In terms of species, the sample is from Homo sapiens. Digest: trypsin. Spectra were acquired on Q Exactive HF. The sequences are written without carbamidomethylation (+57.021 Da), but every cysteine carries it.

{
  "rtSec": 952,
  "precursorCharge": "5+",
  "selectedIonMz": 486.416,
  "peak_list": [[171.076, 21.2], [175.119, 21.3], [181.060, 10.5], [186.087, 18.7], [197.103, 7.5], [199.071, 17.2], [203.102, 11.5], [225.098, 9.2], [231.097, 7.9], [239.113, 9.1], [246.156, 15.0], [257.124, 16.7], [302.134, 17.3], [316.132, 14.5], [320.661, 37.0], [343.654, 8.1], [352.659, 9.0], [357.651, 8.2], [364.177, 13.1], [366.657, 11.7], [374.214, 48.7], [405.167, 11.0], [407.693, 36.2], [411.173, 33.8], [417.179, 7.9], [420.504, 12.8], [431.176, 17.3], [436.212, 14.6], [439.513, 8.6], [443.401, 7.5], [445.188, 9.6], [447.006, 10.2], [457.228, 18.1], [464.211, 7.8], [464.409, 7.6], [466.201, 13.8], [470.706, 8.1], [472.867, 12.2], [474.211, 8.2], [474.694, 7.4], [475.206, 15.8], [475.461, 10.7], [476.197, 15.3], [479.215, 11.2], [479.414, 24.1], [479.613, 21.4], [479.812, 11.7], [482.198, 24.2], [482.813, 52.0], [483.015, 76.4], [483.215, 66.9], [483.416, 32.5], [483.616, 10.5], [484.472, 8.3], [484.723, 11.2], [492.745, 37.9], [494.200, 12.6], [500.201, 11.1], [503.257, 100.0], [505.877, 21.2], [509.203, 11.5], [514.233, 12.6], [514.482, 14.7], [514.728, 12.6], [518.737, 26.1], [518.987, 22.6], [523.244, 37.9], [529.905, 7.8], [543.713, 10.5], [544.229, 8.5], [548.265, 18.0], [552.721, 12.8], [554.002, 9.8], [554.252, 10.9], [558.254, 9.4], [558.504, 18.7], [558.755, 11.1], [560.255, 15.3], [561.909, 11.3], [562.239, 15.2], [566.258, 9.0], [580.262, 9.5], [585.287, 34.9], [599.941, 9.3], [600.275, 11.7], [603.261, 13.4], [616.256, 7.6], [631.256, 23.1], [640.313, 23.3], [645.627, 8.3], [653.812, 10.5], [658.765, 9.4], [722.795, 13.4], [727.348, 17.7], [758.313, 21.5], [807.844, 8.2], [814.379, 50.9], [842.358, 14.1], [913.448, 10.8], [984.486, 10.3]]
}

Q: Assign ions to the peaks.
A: a(2) at 171.08; y(1) at 175.12; b(2)-H2O at 181.06; internal GQ at 186.09; internal SH-CO at 197.10; b(2) at 199.07; internal TE-CO at 203.10; internal SH at 225.10; internal TE at 231.10; internal TH at 239.11; y(2) at 246.16; internal GQA at 257.12; b(6)(2+) at 316.13; y(5)(2+) at 320.66; b(7)-H2O(2+) at 357.65; y(6)(2+) at 364.18; b(7)(2+) at 366.66; y(3) at 374.21; y(7)(2+) at 407.69; b(12)(3+) at 420.50; b(8)(2+) at 431.18; y(12)(3+) at 436.21; b(13)(3+) at 439.51; y(8)(2+) at 457.23; y(22)(5+) at 464.21; y(22)(5+) isotope at 464.41; a(5) at 466.20; b(9)(2+) at 474.69; b(14)(3+) at 482.20; parent-H2O(5+) at 482.81; parent-NH3(5+) at 483.02; parent-NH3(5+) isotope at 483.22; parent-NH3(5+) 2nd isotope at 483.42; parent-NH3(5+) 3rd isotope at 483.62; y(9)(2+) at 492.75; b(5) at 494.20; y(4) at 503.26; b(15)(3+) at 505.88; b(10)-H2O(2+) at 509.20; y(15)(3+) at 523.24; y(10)-NH3(2+) at 548.27; b(11)-H2O(2+) at 552.72; y(16)(3+) at 566.26; y(11)(2+) at 585.29; y(17)(3+) at 599.94; y(17)(3+) isotope at 600.28; a(6) at 603.26; b(6) at 631.26; y(5) at 640.31; y(18)(3+) at 645.63; y(12)(2+) at 653.81; b(13)(2+) at 658.77; b(14)(2+) at 722.80; y(6) at 727.35; b(15)(2+) at 758.31; b(16)(2+) at 807.84; y(7) at 814.38; b(17)-H2O(2+) at 842.36; y(8) at 913.45; y(9) at 984.49

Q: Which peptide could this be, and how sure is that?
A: [Gln->pyro-Glu]-QSGTHHTESSSHGQAVSSHEQAR
Certainty: 0.99